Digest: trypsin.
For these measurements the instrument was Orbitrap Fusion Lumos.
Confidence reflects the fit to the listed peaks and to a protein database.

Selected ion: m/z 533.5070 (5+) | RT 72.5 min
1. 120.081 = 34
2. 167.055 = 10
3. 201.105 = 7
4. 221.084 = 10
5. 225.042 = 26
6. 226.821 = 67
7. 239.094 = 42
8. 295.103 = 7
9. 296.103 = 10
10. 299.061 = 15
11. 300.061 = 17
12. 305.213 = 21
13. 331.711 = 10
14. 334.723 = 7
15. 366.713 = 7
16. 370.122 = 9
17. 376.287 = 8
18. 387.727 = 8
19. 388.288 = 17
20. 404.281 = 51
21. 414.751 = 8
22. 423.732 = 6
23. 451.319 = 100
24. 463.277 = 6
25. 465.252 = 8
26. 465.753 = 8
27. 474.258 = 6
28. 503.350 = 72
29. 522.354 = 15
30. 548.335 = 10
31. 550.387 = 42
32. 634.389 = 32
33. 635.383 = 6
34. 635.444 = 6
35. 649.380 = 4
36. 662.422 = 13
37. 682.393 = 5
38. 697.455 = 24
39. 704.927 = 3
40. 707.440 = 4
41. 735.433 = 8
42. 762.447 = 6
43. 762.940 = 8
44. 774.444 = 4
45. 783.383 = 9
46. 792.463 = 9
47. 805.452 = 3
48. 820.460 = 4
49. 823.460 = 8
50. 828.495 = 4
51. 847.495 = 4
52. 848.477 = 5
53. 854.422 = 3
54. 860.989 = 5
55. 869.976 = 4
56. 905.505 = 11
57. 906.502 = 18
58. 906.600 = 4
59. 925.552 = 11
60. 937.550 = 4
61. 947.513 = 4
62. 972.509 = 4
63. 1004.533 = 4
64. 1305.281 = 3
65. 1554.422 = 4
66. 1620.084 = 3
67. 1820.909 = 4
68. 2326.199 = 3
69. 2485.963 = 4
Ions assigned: 451.319 y1 +K[TMTpro]; 550.387 y2 +V; 697.455 y3 +F; 828.495 y4 +M; 414.751 y4²⁺; 925.552 y5 +P; 463.277 y5²⁺; 404.281 b1 +[TMTpro]-V; 503.350 b2 +V; 634.389 b3 +M; 735.433 b4 +T; 792.463 b5 +G; 704.927 b8²⁺ +PSK[TMTpro]; 869.976 b11²⁺ +DNT; 774.444 b5-H2O; 376.287 a1; 707.440 a4; 548.335 int. K[TMTpro]D; 947.513 int. PSK[TMTpro]DNT; 120.081 imm. F; 305.213 cleaved tag
Proposed sequence: [TMTpro]-VVMTGPSK[TMTpro]DNTPMFVK[TMTpro]
Chance of being right: 0.99
Bond coverage: 11 of 15
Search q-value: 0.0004